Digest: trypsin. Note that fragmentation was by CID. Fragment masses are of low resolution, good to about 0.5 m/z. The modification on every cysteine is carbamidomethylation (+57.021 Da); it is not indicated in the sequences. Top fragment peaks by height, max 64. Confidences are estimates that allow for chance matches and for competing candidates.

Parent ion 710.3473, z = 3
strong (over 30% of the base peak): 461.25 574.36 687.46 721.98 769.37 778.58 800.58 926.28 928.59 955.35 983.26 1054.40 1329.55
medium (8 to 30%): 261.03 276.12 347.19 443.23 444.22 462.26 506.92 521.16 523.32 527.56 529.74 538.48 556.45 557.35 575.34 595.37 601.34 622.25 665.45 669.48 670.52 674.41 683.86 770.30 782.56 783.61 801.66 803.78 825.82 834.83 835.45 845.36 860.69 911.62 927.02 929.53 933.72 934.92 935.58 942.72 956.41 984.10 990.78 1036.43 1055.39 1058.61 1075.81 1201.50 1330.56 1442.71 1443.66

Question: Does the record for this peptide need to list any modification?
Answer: No reportable modification.

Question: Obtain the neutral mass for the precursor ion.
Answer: 2128.020 Da; that is (m/z − 1.00728) times 3.

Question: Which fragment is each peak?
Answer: 800.58 y7+, 687.46 y6+, 1054.40 b9+, 721.98 b12++, 461.25 y4+, 574.36 y5+, 955.35 b8+, 778.58 b13++, 1329.55 b11+, 769.37 b6+ or b13-H2O++, 928.59 y8+, 983.26 b17-H2O++, 956.41 b8+ isotope, 1055.39 b9+ isotope, 942.72 b16++, 601.34 b10++, 934.92 y16++, 538.48 y9++, 1442.71 b12+, 669.48 y6-H2O+, 911.62 y8-NH3+, 1075.81 y9+, 1443.66 b12+ isotope, 1036.43 b9-H2O+, 1330.56 b11+ isotope, 929.53 y8+ isotope, 801.66 y7+ isotope, 665.45 b11++, 622.25 b5+, 575.34 y5+ isotope, 782.56 y7-H2O+, 444.22 y4-NH3+, 557.35 y5-NH3+, 1201.50 b10+, 347.19 y3+, 834.83 b14++, 462.26 y4+ isotope, 1058.61 y9-NH3+, 261.03 b2+

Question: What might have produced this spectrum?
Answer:
  MEMDDFGEVFQIILNTVK | secure

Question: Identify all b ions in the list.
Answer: b2, b5, b8, b9, b10, b11, b12, b13, b14 and b16.